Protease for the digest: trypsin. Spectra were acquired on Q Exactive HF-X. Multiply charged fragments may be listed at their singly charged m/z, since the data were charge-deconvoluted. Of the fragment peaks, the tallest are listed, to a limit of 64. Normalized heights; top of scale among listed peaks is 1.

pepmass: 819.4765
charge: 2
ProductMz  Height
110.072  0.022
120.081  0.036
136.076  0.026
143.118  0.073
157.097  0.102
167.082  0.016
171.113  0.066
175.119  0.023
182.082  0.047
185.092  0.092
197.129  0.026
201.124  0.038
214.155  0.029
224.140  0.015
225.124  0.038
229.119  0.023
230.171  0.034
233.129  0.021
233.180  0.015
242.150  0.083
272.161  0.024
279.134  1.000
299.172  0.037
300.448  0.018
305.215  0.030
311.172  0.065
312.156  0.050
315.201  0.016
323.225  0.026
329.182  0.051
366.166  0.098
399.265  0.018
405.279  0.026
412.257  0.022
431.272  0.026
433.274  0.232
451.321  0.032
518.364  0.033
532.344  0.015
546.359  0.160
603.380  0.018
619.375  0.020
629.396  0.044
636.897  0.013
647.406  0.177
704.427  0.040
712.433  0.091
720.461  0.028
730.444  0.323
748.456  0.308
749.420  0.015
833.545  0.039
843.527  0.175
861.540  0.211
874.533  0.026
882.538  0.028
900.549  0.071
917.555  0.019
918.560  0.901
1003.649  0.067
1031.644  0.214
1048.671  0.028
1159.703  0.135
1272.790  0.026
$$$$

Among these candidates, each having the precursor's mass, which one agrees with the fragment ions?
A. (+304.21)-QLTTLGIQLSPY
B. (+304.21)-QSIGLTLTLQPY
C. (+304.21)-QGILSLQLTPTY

Best fit: A
How many b and y ions does each candidate match? 12 for A, 3 for B and 3 for C.

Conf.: 0.99
Fragment assignments:
immonium Y	136.08
int LG-CO	143.12
int SP-CO	157.10
int SP-H2O	167.08
int LG	171.11
y1	182.08
int SP	185.09
int LS	201.12
int IQ-CO	214.16
int IQ	242.15
int TLG	272.16
y2	279.13
int GIQ	299.17
cleaved tag	305.22
int QLS-H2O	311.17
int QLS	329.18
y3	366.17
a1	405.28
int LGIQ	412.26
b1	433.27
a2	518.36
b2	546.36
b3-H2O	629.40
b3	647.41
a4	720.46
b4-H2O	730.44
b4	748.46
a5	833.55
b5-H2O	843.53
b5	861.54
b6-H2O	900.55
b6	918.56
a7	1003.65
b7	1031.64
b8	1159.70
b9	1272.79